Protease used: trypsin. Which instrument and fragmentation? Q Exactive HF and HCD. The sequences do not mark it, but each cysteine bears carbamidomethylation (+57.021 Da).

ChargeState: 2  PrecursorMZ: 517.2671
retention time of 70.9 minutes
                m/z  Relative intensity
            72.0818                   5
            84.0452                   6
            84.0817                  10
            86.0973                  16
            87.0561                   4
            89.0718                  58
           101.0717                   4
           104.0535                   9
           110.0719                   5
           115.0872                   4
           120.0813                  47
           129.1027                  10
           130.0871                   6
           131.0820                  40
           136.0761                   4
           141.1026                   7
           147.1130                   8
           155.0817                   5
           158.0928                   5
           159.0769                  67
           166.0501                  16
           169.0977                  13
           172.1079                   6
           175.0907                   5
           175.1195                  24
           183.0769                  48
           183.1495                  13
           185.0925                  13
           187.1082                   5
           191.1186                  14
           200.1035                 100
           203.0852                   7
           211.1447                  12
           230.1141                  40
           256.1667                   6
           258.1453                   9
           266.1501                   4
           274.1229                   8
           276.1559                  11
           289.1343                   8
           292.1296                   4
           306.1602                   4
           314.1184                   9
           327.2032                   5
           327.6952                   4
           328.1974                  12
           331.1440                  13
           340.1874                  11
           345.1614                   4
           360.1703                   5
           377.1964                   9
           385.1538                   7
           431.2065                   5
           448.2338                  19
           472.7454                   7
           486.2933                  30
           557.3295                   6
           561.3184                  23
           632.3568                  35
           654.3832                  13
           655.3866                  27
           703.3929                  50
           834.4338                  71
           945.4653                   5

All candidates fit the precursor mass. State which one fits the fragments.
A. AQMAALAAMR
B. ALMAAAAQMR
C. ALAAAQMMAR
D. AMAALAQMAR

A
Totals of matched b and y ions: 10 for A, 2 for B, 4 for C and 5 for D.

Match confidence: secure, 99%
Fragment ions:
175.1195,y1
306.1602,y2
377.1964,y3
448.2338,y4
561.3184,y5
632.3568,y6
703.3929,y7
834.4338,y8
200.1035,b2
331.1440,b3
158.0928,y1-17
289.1343,y2-17
360.1703,y3-17
431.2065,y4-17
945.4653,y9-17
183.0769,b2-17
314.1184,b3-17
385.1538,b4-17
172.1079,a2
175.0907,MA-28 internal
203.0852,MA internal
256.1667,AAL internal
274.1229,MAA internal
327.2032,AALA internal
84.0452,Q-17 immonium
86.0973,L/I immonium
101.0717,Q immonium
104.0535,M immonium